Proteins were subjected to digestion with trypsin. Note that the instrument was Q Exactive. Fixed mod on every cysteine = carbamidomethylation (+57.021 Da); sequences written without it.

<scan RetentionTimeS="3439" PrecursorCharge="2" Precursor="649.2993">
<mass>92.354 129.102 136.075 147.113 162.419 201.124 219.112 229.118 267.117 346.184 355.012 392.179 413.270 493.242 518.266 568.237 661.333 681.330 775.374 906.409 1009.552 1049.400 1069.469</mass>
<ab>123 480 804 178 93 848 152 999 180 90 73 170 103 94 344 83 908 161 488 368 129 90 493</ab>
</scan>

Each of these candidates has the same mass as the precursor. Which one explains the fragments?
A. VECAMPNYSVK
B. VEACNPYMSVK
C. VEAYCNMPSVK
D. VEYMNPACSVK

The answer is D, VEYMNPACSVK.

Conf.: 0.99
Peak annotations: {"y1+": 147.113, "y4+": 493.242, "y6+": 661.333, "y7+": 775.374, "y8+": 906.409, "y9+": 1069.469, "b2+": 229.118, "b3+": 392.179, "y1-H2O+": 129.102, "a2+": 201.124, "imm. Y": 136.075}